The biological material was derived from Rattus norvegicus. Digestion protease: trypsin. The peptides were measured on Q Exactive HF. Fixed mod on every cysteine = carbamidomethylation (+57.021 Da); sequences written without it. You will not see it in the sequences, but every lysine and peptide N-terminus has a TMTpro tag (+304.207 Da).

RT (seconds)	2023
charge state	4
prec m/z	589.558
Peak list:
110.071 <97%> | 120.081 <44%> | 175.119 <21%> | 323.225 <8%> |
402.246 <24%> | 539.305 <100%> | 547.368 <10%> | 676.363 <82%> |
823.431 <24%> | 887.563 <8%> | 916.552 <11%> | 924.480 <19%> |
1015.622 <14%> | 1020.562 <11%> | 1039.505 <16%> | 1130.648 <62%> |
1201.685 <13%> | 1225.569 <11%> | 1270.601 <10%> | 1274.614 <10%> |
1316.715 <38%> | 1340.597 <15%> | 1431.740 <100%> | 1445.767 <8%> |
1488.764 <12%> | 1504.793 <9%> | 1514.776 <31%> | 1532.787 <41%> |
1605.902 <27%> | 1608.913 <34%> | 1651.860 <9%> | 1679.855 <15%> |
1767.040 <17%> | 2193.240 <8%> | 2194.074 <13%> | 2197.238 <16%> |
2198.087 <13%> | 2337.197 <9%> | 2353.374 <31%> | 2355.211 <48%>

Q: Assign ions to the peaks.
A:
ion	m/z
y1 +R	175.119
y3 +QV	402.246
y4 +H	539.305
y5 +H	676.363
y6 +F	823.431
y7 +T	924.480
y8 +D	1039.505
y10 +AD	1225.569
y11 +D	1340.597
b6	916.552
b7 +V	1015.622
b8 +D	1130.648
b9 +A	1201.685
b10 +D	1316.715
b11 +D	1431.740
b12 +T	1532.787
b13 +F	1679.855
b12-H2O	1514.776
a12	1504.793
a13	1651.860
prec	2355.211
H immonium	110.071
F immonium	120.081

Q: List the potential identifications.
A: RPGTSLVDADDTFHHQVR (0.99)

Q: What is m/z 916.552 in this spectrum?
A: m/z: 916.552 | Ion: b6 | Description: the first 6 residues (RPGTSL), charge 1+

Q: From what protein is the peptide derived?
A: Emerin (Emd, Q63190), residues 120 to 137.